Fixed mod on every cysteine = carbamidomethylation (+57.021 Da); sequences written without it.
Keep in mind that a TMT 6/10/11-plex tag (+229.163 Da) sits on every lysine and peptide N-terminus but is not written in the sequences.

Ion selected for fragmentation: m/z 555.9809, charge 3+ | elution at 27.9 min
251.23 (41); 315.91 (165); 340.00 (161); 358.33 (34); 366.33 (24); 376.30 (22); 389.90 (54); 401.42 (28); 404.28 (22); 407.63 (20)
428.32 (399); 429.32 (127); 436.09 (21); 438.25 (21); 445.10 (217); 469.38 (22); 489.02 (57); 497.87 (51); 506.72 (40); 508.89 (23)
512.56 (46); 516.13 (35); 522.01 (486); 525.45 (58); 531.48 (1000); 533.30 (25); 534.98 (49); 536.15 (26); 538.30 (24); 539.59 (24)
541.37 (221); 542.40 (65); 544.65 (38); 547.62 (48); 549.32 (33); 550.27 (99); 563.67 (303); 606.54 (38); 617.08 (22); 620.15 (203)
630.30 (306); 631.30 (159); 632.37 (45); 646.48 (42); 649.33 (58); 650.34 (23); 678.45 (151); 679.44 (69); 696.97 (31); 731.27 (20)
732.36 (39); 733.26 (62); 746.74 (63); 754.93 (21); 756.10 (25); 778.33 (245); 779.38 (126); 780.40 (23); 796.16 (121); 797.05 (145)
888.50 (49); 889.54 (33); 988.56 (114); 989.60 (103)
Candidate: QYQEPLHLPGVR
Confidence: very strong, 99%
Molecular formula: C73[13C]4H121N20[15N]O20; Bonds covered: 7 of 11; Protein match: Propionyl-CoA carboxylase alpha chain, mitochondrial (PCCA, P05165); Location: 419-430; Species: Homo sapiens; Specificity: one end was not made by the enzyme; Order taken from the database: Y2-Q3, P5-L6, P9-G10, V11-R12
Peaks accounted for:
m/z 340.00: y(6)(2+) or y(9)(3+)
m/z 358.33: b(1)
m/z 428.32: y(4)
m/z 429.32: y(4)+i
m/z 445.10: y(8)(2+)
m/z 541.37: y(5)
m/z 542.40: y(5)+i
m/z 550.27: precursor-H2O(3+)
m/z 563.67: b(7)(2+)
m/z 620.15: b(8)(2+)
m/z 649.33: b(3)
m/z 650.34: b(3)+i
m/z 678.45: y(6)
m/z 679.44: y(6)+i
m/z 696.97: b(10)(2+)
m/z 778.33: b(4)
m/z 779.38: b(4)+i
m/z 888.50: y(8)
m/z 889.54: y(8)+i
m/z 988.56: b(6)

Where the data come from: The sample comes from Homo sapiens. Experimental condition: material: cells (streptavidin-enriched proximity-labeled proteins); genotype: doxycycline-inducible AT1R-APEX overexpression; extract: biotin-streptavidin enrichment; method: TMT multiplexed labeling, Orbitrap. Cleaved with trypsin. Spectra were acquired by CID fragmentation. Fragment masses are of low resolution, good to about 0.5 m/z.